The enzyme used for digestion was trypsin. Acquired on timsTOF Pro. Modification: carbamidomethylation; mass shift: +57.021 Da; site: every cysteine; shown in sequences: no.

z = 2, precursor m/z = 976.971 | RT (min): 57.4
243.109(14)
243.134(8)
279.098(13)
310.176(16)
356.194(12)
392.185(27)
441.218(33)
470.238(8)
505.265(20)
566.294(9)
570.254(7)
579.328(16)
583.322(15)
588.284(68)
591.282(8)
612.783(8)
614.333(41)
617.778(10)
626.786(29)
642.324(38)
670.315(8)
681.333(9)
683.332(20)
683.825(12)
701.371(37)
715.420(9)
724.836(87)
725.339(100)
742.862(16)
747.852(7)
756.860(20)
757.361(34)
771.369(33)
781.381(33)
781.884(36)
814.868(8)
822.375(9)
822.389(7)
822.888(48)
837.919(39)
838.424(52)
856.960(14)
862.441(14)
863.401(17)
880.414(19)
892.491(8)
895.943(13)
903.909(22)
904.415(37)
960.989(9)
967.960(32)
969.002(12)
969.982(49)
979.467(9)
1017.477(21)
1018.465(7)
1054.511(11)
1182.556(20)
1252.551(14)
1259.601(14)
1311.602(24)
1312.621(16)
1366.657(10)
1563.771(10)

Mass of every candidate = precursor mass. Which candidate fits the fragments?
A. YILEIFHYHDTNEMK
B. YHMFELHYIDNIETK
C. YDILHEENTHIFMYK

Candidate C, YDILHEENTHIFMYK.

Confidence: 0.99
Ions assigned:
725.339  y11++ isotope
724.836  y11++
588.284  y4+
838.424  y6+
614.333  a5+
837.919  y13++
642.324  b5+
904.415  b14++ isotope
701.371  y5+
781.884  y12++ isotope
757.361  b12++ isotope
771.369  b6+
781.381  y12++
441.218  y3+
967.960  parent-H2O++
626.786  b10++
392.185  b3+
1311.602  y10+
903.909  b14++
505.265  b4+
756.860  b12++
683.332  b11++
1182.556  y9+
310.176  y2+
1252.551  b10+
279.098  b2+
617.778  b10-H2O++
822.375  b13++
470.238  y7++
747.852  b12-H2O++